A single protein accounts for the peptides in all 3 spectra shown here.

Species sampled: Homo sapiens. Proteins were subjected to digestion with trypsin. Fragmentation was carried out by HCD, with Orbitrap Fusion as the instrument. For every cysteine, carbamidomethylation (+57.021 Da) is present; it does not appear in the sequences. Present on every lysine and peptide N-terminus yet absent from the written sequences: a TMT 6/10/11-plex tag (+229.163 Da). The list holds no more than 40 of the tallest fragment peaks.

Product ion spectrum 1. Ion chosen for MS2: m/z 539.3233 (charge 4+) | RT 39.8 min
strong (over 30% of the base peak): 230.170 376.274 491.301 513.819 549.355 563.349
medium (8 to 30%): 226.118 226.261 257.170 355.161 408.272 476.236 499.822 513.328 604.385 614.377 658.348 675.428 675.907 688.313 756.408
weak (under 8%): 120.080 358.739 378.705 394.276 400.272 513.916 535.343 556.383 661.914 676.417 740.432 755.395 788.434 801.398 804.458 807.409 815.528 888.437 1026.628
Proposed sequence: EKVPNVPQEALDK, secure
Fragment matches:
376.274,y1
491.301,y2
604.385,y3
675.428,y4
804.458,y5
358.739,b2^2
815.528,b3
408.272,b3^2
1026.628,b5
513.819,b5^2
563.349,b6^2
675.907,b8^2
740.432,b9^2
226.118,internal PQ
355.161,internal PQE
230.170,whole tag

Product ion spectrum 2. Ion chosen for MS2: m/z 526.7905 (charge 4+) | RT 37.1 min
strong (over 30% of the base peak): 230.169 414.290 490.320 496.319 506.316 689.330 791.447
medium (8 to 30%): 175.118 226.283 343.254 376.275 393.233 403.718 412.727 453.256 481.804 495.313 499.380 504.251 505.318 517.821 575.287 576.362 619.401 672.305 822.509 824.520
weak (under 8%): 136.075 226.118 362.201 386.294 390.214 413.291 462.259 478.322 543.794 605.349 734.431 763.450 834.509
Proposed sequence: LDAGHTVYQVSQAEK, secure
Fragment matches:
376.275,y1
505.318,y2
576.362,y3
791.447,y5
343.254,b1
362.201,b5^2
412.727,b6^2
462.259,b7^2
543.794,b8^2
403.718,b6-H2O^2
453.256,b7-H2O^2
136.075,immonium Y
230.169,whole tag

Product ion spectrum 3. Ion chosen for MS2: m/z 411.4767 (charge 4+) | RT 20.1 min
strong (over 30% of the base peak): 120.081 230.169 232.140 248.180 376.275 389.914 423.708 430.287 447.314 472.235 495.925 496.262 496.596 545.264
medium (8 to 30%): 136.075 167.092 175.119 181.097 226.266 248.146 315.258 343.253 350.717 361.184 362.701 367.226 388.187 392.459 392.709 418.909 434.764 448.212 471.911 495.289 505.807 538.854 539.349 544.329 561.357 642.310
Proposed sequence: HQATGELDDAK, probable
Fragment matches:
376.275,y1
447.314,y2
367.226,b1
495.289,b2
248.146,b2^2
362.701,b5^2
430.287,y2-NH3
544.329,y3-H2O
230.169,whole tag

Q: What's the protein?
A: von Willebrand factor A domain-containing protein 8 (VWA8, A3KMH1).